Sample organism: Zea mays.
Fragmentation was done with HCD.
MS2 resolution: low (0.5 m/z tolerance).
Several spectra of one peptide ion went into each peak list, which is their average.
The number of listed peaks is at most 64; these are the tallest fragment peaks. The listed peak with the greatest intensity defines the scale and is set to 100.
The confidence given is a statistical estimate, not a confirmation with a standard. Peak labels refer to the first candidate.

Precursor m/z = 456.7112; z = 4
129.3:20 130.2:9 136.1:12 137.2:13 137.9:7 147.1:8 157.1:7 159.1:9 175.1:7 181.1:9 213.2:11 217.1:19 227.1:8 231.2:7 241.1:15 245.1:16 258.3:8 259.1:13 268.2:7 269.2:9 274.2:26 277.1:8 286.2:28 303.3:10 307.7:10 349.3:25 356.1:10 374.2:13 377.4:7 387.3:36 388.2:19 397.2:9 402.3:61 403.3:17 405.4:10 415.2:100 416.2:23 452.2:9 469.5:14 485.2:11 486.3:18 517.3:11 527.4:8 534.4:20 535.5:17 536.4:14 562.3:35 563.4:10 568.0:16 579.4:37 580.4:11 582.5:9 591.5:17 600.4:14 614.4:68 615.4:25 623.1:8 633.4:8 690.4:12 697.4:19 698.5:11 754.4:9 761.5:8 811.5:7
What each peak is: 147.1 -> y1 +K, 303.3 -> y2 +R, 402.3 -> y3 +V, 517.3 -> y4 +D, 614.4 -> y5 +P, 761.5 -> y6 +M[Oxidation], 568.0 -> y9²⁺ +DEE, 286.2 -> b2 +RE, 415.2 -> b3 +E, 562.3 -> b4 +F, 690.4 -> b5 +Q, 268.2 -> b2-H2O, 397.2 -> b3-H2O, 387.3 -> a3, 534.4 -> a4, 416.2 -> b3 13C, 563.4 -> b4 13C, 615.4 -> y5 13C
Assignment: REEFQDEEM[Oxidation]PDVRK (confident)
Modified residues: oxidation on M9; Intensity explained: 45%; Bond coverage: 10 of 13; Stretches of unproven order: R1-E2, D6-E8